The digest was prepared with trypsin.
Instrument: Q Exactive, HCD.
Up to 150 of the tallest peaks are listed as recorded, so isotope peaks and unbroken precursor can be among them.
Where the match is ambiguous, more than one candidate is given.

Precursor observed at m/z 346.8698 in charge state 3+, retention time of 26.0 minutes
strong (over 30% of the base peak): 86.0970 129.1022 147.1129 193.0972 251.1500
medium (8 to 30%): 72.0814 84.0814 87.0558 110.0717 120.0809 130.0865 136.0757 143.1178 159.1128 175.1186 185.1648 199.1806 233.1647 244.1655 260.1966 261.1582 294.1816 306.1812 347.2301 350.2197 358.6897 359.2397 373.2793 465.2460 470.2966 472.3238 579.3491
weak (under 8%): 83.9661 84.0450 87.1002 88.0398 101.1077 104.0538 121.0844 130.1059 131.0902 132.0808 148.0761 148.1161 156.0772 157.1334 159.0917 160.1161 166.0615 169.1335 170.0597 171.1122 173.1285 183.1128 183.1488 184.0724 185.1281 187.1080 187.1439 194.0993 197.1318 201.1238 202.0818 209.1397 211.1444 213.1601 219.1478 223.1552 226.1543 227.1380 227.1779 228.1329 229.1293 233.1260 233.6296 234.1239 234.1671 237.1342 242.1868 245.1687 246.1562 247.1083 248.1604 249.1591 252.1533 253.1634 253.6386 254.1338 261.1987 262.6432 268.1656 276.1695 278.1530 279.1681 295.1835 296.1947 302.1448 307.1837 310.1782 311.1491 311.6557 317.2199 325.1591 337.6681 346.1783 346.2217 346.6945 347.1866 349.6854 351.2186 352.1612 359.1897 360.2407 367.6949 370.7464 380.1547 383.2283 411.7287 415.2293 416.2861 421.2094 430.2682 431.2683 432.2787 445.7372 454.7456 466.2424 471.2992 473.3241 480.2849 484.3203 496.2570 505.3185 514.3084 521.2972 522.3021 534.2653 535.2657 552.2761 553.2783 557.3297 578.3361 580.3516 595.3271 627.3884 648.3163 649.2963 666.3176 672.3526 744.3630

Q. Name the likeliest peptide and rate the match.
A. LHVDSNLLK
ID confidence: secure, 99%

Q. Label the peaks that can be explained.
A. 86.0970 is Imm-L/I, 147.1129 is y1, 251.1500 is b2, 129.1022 is y1-18, 130.0865 is y1-17, 260.1966 is y2, 84.0814 is Imm-K-17, 72.0814 is Imm-V, 244.1655 is y4(2+), 350.2197 is b3, 465.2460 is b4, 87.0558 is Imm-N, 470.2966 is y4-17, 373.2793 is y3, 110.0717 is Imm-H, 87.1002 is Imm-L/I iso1, 454.7456 is y8-17(2+), 88.0398 is Imm-D, 534.2653 is b5-18, 352.1612 is int HVD, 666.3176 is b6, 552.2761 is b5, 242.1868 is y2-18, 557.3297 is y5-17, 252.1533 is b2 iso1, 223.1552 is a2, 148.1161 is y1 iso1, 648.3163 is b6-18, 233.1260 is b4(2+), 209.1397 is int HV-28, 261.1987 is y2 iso1, 101.1077 is Imm-K, 130.1059 is y1-18 iso1, 471.2992 is y4-17 iso1, 237.1342 is int HV, 228.1329 is int NL, 202.0818 is int SN, 131.0902 is y1-17 iso1, 535.2657 is b5-18 iso1, 672.3526 is y6-17, 279.1681 is y5-17(2+), 649.2963 is b6-17, 187.1439 is y3(2+), 184.0724 is int SN-18, 553.2783 is b5 iso1

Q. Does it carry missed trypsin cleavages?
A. None.

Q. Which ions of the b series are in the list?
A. b2, b3, b4, b5 and b6.